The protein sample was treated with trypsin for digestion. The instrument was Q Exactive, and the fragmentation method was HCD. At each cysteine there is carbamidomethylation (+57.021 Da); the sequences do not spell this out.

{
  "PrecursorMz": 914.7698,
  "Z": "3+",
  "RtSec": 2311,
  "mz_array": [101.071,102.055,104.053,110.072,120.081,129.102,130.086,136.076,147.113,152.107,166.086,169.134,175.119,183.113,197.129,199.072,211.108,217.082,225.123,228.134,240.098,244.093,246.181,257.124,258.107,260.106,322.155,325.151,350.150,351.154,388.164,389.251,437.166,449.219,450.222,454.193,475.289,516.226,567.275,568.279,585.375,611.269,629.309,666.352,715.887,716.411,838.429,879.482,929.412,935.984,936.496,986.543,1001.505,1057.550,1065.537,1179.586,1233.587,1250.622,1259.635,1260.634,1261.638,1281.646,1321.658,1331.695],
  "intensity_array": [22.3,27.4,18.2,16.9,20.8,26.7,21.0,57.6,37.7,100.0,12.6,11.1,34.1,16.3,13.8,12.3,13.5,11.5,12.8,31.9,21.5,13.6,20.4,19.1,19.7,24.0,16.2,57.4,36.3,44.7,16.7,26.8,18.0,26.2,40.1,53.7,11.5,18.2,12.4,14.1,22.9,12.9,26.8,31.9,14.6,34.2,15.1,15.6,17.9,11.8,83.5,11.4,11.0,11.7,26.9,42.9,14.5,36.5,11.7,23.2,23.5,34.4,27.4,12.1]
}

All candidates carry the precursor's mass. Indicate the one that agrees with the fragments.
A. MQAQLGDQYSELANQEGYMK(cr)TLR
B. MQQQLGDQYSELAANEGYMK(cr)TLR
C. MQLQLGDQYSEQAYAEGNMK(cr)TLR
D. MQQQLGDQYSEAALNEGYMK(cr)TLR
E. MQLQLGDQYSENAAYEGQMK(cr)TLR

Option B.

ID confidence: 0.99
Peak identities:
  175.119 y1
  389.251 y3
  585.375 y4
  716.411 y5
  879.482 y6
  936.496 y7
  1065.537 y8
  1179.586 y9
  1250.622 y10
  1321.658 y11
  260.106 b2
  388.164 b3
  516.226 b4
  629.309 b5
  929.412 b8
  1233.587 y10-NH3
  257.124 int AAN
  101.071 Q immonium
  102.055 E immonium
  104.053 M immonium
  136.076 Y immonium